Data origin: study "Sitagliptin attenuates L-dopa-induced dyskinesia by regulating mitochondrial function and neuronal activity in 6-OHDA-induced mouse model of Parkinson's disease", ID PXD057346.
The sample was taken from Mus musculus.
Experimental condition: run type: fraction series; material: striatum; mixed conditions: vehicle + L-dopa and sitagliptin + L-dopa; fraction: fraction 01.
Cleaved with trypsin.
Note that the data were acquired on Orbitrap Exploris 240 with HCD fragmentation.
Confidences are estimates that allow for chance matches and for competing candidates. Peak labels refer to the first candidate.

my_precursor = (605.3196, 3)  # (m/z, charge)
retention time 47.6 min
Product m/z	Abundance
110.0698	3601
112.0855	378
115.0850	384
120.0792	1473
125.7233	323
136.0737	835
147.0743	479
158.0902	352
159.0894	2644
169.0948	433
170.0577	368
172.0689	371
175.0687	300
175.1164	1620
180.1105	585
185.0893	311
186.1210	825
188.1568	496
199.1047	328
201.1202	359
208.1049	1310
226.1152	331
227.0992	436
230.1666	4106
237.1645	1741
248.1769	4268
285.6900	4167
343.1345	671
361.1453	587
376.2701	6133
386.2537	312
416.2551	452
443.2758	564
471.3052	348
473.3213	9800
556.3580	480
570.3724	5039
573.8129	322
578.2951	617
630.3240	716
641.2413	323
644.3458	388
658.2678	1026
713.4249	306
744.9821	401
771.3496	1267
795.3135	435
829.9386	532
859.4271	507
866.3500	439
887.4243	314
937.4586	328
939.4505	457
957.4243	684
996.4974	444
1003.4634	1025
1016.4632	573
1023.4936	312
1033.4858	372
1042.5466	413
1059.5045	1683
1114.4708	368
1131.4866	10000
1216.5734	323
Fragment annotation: b9 (1131.49), y2 (473.32), y1 (376.27), y3 (570.37), y3^2 (285.69), whole tag (230.17), immonium W (159.09), y2^2 (237.16), b5 (630.32), b3-18 (343.13), b3 (361.15), b8 (1016.46), a7 (859.43), a2 (147.07), immonium R-17 (112.09), b9-17 (1114.47), b7 (887.42), b2 (175.07)
Suggested sequence: SSWLRQEEDIPPK[TMT6plex]
Assignment confidence: very strong
Mods: a TMT 6/10/11-plex tag on K13; Monoisotopic mass: 1812.9573 Da; Precursor mass error: -11.2 ppm; Explained intensity: 59%; Bond coverage: 9 of 12; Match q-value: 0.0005; Order taken from the database: L4-R5, Q6-E7